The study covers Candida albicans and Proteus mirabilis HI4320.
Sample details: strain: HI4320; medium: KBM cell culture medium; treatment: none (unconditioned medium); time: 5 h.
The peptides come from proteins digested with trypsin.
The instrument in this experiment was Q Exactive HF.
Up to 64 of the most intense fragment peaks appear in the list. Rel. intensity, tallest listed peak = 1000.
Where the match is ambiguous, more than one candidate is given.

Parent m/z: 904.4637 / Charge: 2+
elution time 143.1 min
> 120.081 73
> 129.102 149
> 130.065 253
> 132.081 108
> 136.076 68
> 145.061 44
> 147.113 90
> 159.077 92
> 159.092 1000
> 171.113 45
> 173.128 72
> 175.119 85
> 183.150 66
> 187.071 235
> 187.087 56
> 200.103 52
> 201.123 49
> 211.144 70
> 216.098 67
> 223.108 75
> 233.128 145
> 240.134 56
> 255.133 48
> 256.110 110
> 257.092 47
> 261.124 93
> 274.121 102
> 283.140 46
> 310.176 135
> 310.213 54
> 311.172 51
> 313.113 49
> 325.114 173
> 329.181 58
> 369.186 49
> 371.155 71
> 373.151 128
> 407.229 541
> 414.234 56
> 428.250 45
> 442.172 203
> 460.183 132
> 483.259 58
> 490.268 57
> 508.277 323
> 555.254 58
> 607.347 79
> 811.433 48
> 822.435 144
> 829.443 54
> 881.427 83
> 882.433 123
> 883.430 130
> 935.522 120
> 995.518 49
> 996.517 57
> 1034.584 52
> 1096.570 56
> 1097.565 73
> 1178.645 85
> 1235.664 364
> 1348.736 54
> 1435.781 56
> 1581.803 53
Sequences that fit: {"GEWSIGGSVLSQVTPYK": "99%"}
Mods: none; Monoisotopic mass: 1806.9152 Da; Organism: Proteus mirabilis; Neutral mass: 1806.913 Da
Ion assignments: y1 (147.113), y2 (310.176), y3 (407.229), y4 (508.277), y5 (607.347), y7 (822.435), y8 (935.522), y9 (1034.584), y11 (1178.645), y12 (1235.664), y13 (1348.736), y14 (1435.781), y15++ (811.433), b2 (187.071), b3 (373.151), b4 (460.183), y1-H2O (129.102), y4-H2O (490.268), b4-H2O (442.172), b5-H2O (555.254), a2 (159.077), internal-GS (145.061), internal-IG (171.113), internal-SI-CO (173.128), internal-SI (201.123), internal-SQ (216.098), internal-PY-CO (233.128), internal-WS-H2O (256.110), internal-PY (261.124), internal-WS (274.121), internal-LSQ-H2O (311.172), internal-LSQ (329.181), internal-VLSQ (428.250), imm(Y) (136.076), imm(W) (159.092)